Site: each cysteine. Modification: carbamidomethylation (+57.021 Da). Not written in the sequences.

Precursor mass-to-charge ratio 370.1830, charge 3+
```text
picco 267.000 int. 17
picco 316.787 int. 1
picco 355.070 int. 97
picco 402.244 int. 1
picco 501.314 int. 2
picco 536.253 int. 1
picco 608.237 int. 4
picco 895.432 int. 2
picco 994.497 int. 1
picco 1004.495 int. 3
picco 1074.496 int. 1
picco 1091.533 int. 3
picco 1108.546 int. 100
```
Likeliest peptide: NVLQDVNLR with a calcium ion in place of two protons (+37.947 Da) (unlocalised)
How sure: 40%
Runners-up: none
Assignments: 1108.55 -> precursor+; 608.24 -> b5+; 895.43 -> y7+; 501.31 -> y4+; 402.24 -> y3+; 994.50 -> y8+

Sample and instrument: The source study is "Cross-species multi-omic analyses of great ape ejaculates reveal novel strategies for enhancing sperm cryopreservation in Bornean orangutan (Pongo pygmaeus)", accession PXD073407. Organisms in this study: Pan troglodytes and Pongo pygmaeus. Sample details: material: seminal plasma. The sample was digested using trypsin. The peptides were measured on Orbitrap Fusion.